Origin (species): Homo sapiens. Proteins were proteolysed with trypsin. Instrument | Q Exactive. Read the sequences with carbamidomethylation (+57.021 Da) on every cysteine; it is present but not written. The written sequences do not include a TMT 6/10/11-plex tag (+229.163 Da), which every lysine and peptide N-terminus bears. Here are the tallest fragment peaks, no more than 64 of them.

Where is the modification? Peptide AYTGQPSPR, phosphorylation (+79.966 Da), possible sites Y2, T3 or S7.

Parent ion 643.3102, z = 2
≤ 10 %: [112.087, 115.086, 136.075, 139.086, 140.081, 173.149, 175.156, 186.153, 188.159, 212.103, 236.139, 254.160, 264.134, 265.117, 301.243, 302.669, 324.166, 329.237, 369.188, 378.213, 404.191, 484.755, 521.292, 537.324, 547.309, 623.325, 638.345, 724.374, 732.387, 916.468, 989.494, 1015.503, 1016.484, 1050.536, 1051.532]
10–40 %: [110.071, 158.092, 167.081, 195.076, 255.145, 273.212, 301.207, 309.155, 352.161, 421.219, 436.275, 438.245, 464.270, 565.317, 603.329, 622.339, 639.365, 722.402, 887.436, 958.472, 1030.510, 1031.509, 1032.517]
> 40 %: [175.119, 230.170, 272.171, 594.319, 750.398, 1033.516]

Fits S7, not T3: b3 at 565.317, b4 at 622.339 and b5 at 750.398. There is a fit between b2 at 464.270, b4 at 622.339 and b5 at 750.398 and S7, and none between b2 at 464.270, b4 at 622.339 and b5 at 750.398 and Y2. Position of the modification: S7. Written out: AYTGQPS(+79.97)PR.

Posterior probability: 0.99
Annotation: 175.119 = y1 | 272.171 = y2 | 301.207 = b1 | 464.270 = b2 | 565.317 = b3 | 622.339 = b4 | 750.398 = b5 | 158.092 = y1-NH3 | 254.160 = y2-H2O | 255.145 = y2-NH3 | 438.245 = y4-H3PO4 | 623.325 = y6-H3PO4 | 724.374 = y7-H3PO4 | 887.436 = y8-H3PO4 | 547.309 = b3-H2O | 732.387 = b5-H2O | 916.468 = b7-H3PO4 | 273.212 = a1 | 436.275 = a2 | 537.324 = a3 | 722.402 = a5 | 594.319 = parent-H3PO4^2+ | 265.117 = YT internal | 112.087 = imm(R-NH3) | 136.075 = imm(Y) | 230.170 = whole tag